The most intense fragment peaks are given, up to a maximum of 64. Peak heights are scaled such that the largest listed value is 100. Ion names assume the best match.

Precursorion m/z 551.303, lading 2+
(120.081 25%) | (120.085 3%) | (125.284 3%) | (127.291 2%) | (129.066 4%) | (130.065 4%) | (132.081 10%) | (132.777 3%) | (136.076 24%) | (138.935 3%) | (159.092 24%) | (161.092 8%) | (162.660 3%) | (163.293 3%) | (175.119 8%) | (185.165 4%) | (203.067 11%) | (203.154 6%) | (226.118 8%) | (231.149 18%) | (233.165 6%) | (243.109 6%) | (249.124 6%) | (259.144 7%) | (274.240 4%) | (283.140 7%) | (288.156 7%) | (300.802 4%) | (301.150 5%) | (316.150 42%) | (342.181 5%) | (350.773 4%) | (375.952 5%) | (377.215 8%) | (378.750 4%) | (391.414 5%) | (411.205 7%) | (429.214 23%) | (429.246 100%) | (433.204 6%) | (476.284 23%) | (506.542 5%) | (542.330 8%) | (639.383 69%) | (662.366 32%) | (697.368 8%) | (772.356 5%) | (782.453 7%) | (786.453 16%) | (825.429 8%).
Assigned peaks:
429.246	y4
639.383	y6
316.150	b3
120.081	imm. F
786.453	y7
203.067	b2
542.330	y5
226.118	int. PQ
288.156	a3
283.140	int. PQG
ID: SDLFPLPQGK
Estimated confidence: 0.99
Modifications: none | Formula: C51H80N12O15 | Matched intensity: 48% | Bond coverage: 5 of 9 | Taxon: Candidatus Thiodictyon | Order taken from the database: S1-D2, P7-K10

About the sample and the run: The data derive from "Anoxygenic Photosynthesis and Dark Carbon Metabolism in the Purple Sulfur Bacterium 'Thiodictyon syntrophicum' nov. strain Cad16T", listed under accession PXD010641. This sample is of Candidatus Thiodictyon syntrophicum str. Cad16 origin. Recorded for this sample: strain: Cad16T; genome: GCA_002813775.1; material: cells from in situ dialysis bag culture; medium: autotrophic Pfennig's medium II; setting: Lake Cadagno chemocline, in situ. Proteolysis: trypsin. Spectra were acquired by HCD fragmentation; the instrument was Q Exactive.